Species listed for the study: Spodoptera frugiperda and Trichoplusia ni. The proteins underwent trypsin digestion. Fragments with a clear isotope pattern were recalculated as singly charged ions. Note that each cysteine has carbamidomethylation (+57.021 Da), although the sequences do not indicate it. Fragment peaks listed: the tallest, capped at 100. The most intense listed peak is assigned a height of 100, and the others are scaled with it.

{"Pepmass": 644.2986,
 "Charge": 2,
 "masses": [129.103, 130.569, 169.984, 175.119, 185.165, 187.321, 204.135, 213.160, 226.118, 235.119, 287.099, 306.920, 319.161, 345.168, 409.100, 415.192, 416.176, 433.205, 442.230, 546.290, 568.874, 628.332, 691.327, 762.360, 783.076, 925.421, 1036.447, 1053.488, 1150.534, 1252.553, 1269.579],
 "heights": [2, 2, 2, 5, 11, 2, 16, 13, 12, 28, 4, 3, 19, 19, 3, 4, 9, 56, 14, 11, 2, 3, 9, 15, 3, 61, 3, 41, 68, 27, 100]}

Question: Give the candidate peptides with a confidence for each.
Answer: HPQYACLNER
Certainty: firm
Lower-ranked matches: none found

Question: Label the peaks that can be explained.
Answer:
  175.12 y1
  226.12 internal PQ
  235.12 b2
  345.17 b3-H2O
  691.33 y5
  762.36 y6
  925.42 y7
  1036.45 y8-NH3
  1053.49 y8
  1150.53 y9